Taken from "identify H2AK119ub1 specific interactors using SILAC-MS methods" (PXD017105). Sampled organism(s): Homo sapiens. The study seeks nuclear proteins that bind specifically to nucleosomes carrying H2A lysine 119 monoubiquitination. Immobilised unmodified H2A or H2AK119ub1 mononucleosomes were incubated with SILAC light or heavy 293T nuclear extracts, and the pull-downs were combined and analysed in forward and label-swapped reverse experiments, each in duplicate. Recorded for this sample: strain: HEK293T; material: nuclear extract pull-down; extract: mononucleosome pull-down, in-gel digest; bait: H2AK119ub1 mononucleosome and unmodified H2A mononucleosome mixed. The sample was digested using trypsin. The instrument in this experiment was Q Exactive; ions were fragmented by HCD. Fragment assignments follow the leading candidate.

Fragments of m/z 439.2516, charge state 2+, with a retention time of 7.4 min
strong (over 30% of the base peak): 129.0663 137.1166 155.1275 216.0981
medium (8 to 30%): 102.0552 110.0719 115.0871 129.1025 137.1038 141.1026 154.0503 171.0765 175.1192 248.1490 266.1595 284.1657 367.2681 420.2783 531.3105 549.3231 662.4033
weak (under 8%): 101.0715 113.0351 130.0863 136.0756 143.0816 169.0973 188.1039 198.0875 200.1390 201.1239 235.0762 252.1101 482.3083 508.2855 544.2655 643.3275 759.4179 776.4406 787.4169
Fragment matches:
mz,ion
155.1275,y1 +K[Label:13C(6)15N(2)]
284.1657,y2 +E
420.2783,y3 +K[Label:13C(6)15N(2)]
549.3231,y4 +E
662.4033,y5 +L
776.4406,y6 +N
216.0981,b2 +TN
137.1166,y1-H2O
266.1595,y2-H2O
531.3105,y4-H2O
759.4179,y6-NH3
198.0875,b2-H2O
188.1039,a2
508.2855,internal LEK[Label:13C(6)15N(2)]E
102.0552,E immonium
What it could be: {"TNLEK[Label:13C(6)15N(2)]EK[Label:13C(6)15N(2)]": "99%"}
Modifications: a heavy SILAC label on K5 and a heavy SILAC label on K7 | Chemical formula: C24[13C]12H64N6[15N]4O14 | Matched intensity: 56% | Backbone bonds with an ion: 6 of 6 | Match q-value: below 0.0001 | Measured neutral mass: 876.489 Da | Residues the ladder does not order: none